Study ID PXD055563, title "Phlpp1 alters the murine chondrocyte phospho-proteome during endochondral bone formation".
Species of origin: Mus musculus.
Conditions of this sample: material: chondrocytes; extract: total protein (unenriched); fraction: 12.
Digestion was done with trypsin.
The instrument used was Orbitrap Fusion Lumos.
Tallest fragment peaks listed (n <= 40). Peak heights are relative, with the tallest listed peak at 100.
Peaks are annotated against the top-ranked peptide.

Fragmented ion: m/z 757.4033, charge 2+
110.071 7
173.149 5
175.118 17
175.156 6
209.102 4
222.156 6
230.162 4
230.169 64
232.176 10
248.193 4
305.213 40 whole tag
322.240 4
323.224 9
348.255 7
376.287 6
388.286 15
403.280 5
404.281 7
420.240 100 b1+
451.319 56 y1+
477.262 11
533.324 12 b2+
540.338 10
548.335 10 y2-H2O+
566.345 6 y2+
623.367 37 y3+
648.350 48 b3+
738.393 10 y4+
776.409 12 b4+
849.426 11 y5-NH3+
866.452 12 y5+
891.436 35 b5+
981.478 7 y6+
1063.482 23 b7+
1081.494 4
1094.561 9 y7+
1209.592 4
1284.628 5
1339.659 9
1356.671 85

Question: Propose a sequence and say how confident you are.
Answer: [TMTpro]-DLDQDGDK[TMTpro]
Probability correct: 99%
Not ruled out: none in contention